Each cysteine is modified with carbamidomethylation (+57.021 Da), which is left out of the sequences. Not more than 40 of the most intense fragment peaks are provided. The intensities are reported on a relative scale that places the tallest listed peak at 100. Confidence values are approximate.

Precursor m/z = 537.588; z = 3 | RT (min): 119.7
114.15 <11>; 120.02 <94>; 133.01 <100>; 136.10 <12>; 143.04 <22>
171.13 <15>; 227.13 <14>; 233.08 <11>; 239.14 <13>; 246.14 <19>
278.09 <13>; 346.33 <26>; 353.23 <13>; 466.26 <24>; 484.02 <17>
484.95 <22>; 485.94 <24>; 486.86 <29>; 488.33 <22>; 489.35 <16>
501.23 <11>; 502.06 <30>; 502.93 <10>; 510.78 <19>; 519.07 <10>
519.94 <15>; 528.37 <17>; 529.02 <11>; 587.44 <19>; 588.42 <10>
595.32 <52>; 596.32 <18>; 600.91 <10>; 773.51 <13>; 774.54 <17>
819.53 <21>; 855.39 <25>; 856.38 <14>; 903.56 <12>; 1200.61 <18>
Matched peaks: Imm-F 120.02, y1 133.01, Imm-Y 136.10, b2 239.14, y2 246.14, b3 353.23, b4 466.26, b8²⁺ 502.06, b5 595.32, b5+i 596.32, b10-H2O²⁺ 600.91, b7 855.39, b7+i 856.38
Ranking: {"THNLEPYFESFIN": 0.99}
PTMs: none
Chemical formula: C75H103N17O23
Share of listed intensity explained: 49%
Bond coverage: 8 of 12
Protein's organism: Homo sapiens
Precursor neutral mass: 1609.742 Da
Specificity: one end was not made by the enzyme

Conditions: Source species: Homo sapiens. Experimental condition: material: neuron-derived exosomes from blood plasma; extract: L1CAM immunocapture, S-trap tryptic digest. The protease used was trypsin. The mass spectrometer used was Orbitrap Fusion, with HCD as the fragmentation method. Expect fragment mass errors of up to 0.5 m/z.